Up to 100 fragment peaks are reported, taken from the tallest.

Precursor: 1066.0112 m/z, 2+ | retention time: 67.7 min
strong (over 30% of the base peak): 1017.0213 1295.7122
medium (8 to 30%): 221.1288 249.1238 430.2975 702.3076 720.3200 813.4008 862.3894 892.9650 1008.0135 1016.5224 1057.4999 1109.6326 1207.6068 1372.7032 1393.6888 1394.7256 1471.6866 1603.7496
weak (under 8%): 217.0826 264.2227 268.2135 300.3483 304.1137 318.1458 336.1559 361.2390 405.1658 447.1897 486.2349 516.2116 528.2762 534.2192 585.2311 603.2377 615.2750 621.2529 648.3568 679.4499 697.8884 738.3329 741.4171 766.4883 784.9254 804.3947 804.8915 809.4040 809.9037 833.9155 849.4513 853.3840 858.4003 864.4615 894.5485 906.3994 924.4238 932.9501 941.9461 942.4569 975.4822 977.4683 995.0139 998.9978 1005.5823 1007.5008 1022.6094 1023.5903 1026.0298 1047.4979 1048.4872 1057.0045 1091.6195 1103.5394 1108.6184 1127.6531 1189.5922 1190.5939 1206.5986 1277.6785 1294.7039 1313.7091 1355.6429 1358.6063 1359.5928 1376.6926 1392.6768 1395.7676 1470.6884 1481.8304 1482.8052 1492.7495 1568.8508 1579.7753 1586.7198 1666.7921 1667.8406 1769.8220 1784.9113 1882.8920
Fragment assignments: 264.2227 -> y(2)+ +LK(+4.03); 528.2762 -> y(4)+ +PS(+79.97); 864.4615 -> y(7)+ +SSR(+6.02); 1207.6068 -> y(10)+ +SQQ; 1393.6888 -> y(11)+ +W; 1492.7495 -> y(12)+ +V; 1579.7753 -> y(13)+ +S; 833.9155 -> y(14)++ +S; 1882.8920 -> y(16)+ +SE; 941.9461 -> y(16)++; 249.1238 -> b(2)+ +TF; 336.1559 -> b(3)+ +S; 738.3329 -> b(7)+; 924.4238 -> b(8)+ +W; 1603.7496 -> b(14)+; 430.2975 -> y(4)-H3PO4+; 679.4499 -> y(6)-H3PO4+; 766.4883 -> y(7)-H3PO4+; 894.5485 -> y(8)-H3PO4+; 975.4822 -> y(8)-NH3+; 1022.6094 -> y(9)-H3PO4+; 1103.5394 -> y(9)-NH3+; 1109.6326 -> y(10)-H3PO4+; 1189.5922 -> y(10)-H2O+; 1190.5939 -> y(10)-NH3+; 1295.7122 -> y(11)-H3PO4+; 648.3568 -> y(11)-H3PO4++; 697.8884 -> y(12)-H3PO4++; 1481.8304 -> y(13)-H3PO4+; 741.4171 -> y(13)-H3PO4++; 1568.8508 -> y(14)-H3PO4+; 784.9254 -> y(14)-H3PO4++; 849.4513 -> y(15)-H3PO4++; 1784.9113 -> y(16)-H3PO4+; 892.9650 -> y(16)-H3PO4++; 932.9501 -> y(16)-H2O++; 318.1458 -> b(3)-H2O+; 447.1897 -> b(4)-H2O+; 534.2192 -> b(5)-H2O+; 621.2529 -> b(6)-H2O+; 720.3200 -> b(7)-H2O+; 906.3994 -> b(8)-H2O+; 1586.7198 -> b(14)-NH3+; 1769.8220 -> b(16)-H3PO4+; 221.1288 -> a(2)+; 1017.0213 -> precursor-H3PO4++; 1057.0045 -> precursor-H2O++; 1057.4999 -> precursor-NH3++; 217.0826 -> internal SE; 304.1137 -> internal SES
Rank 1: TFSESSVWSQQSSR(+6.02)PS(+79.97)LK(+4.03) (prob. 0.98)
Calculated mass: 2130.0028 Da
Matched intensity: 62%
Backbone bonds with an ion: 10 of 17
Source protein: ATP-binding cassette sub-family C member 4 (ABCC4, O15439)
Protein positions: 653-670

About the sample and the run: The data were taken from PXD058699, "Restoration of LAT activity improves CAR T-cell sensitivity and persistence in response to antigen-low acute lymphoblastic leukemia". In terms of species, the sample is from Homo sapiens. Digestion enzyme: trypsin. The spectra come from Q Exactive HF-X, and fragmentation was by HCD.